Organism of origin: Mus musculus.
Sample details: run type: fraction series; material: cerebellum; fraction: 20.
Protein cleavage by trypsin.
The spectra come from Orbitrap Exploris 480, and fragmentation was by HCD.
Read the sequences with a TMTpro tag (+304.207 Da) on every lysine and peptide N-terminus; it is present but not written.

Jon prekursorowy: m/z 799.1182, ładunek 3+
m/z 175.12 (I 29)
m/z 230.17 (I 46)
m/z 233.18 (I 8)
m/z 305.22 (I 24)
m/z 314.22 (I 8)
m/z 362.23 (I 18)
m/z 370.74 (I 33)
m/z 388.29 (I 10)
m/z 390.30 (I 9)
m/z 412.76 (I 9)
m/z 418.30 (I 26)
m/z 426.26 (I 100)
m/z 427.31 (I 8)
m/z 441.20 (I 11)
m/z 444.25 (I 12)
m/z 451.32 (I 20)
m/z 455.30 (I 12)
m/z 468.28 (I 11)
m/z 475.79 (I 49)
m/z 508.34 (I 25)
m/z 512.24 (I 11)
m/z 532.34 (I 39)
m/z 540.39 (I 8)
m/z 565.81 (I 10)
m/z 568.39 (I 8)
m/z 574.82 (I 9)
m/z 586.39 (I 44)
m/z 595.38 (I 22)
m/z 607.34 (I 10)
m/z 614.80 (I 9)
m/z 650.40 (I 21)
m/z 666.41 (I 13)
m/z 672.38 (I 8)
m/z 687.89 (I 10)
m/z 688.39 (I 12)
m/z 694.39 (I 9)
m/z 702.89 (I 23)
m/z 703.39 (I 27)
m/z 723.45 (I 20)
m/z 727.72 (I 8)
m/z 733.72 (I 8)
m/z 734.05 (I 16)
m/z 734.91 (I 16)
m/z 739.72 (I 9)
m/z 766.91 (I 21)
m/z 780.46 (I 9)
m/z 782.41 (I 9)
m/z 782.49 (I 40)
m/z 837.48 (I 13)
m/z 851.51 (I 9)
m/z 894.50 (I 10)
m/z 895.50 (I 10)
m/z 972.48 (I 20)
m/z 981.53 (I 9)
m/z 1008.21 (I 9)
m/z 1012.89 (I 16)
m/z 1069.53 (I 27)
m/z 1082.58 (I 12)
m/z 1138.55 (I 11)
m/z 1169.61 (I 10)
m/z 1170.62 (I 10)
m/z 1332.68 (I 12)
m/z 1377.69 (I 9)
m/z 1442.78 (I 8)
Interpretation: IPAHQVLYSTSGGNASGK (prob. 99%)
Formula: C93[13C]14H173N25[15N]4O32
Theoretical neutral mass: 2394.3153 Da
Precursor mass error: +7.3 ppm
Matched intensity: 46%
Bonds covered: 16 of 17
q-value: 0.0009
Peak assignments:
- b5^2+, 426.26
- b6^2+, 475.79
- b3, 586.39
- b7^2+, 532.34
- b1, 418.30
- y2, 508.34
- whole tag, 305.22
- y3, 595.38
- y1, 451.32
- b4, 723.45
- b4^2+, 362.23
- y6, 837.48
- y4, 666.41
- y9, 1082.58
- y11, 1332.68
- y10 13C, 1170.62
- y10, 1169.61
- y7 13C, 895.50
- y7, 894.50
- a1, 390.30
- y5, 780.46
- b5, 851.51
- y8, 981.53